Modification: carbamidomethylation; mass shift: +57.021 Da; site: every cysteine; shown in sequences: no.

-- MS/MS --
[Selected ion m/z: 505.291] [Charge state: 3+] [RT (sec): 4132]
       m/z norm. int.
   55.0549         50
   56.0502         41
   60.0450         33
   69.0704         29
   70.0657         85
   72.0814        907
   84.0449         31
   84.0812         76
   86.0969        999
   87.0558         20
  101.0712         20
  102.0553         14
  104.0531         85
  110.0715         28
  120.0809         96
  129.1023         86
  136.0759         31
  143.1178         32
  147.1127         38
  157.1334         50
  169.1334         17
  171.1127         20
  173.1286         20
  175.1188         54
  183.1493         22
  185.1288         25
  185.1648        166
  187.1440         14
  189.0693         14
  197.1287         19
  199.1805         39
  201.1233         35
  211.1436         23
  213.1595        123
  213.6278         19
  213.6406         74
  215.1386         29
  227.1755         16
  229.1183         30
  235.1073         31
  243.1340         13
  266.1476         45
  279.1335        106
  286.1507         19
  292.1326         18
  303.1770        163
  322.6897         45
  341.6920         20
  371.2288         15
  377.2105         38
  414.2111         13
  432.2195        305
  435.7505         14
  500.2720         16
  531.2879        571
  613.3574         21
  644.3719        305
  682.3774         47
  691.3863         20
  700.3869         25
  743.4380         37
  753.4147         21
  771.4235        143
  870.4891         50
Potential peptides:
  KIEELSAVIVEQR, 99%
Modified residues: none; Elemental formula: C66H116N18O22; Intensity explained: 80%; Cleavages seen: 10 of 12; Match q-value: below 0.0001; Order not fixed by the main ion series: K1-E3
Peak assignments: 175.12 (y1), 303.18 (y2), 432.22 (y3), 531.29 (y4), 266.15 (y4 2+), 644.37 (y5), 322.69 (y5 2+), 743.44 (y6), 371.23 (b3), 500.27 (b4), 613.36 (b5), 700.39 (b6), 771.42 (b7), 870.49 (b8), 435.75 (b8 2+), 286.15 (y2-NH3), 414.21 (y3-H2O), 682.38 (b6-H2O), 341.69 (b6-H2O 2+), 753.41 (b7-H2O), 377.21 (b7-H2O 2+), 143.12 (int(AV-CO)), 171.11 (int(AV)), 173.13 (int(LS-CO)), 185.16 (int(VI-CO)), 201.12 (int(LS)), 213.16 (int(VI)), 215.14 (int(IE-CO)), 229.12 (int(VE)), 243.13 (int(IE)), 60.05 (imm(S)), 72.08 (imm(V)), 84.04 (imm(E-H2O)), 84.08 (imm(K-NH3)), 86.10 (imm(L/I)), 101.07 (imm(Q)), 102.06 (imm(E))

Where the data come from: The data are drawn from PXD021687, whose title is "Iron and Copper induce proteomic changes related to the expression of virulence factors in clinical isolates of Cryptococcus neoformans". This one is from Cryptococcus neoformans VNI. The sample: strain: clinical isolate 2807 (VNI); material: cytoplasmic protein extract of yeast cells; medium: minimal medium. Proteins were cut into peptides with trypsin. MS used: Q Exactive HF.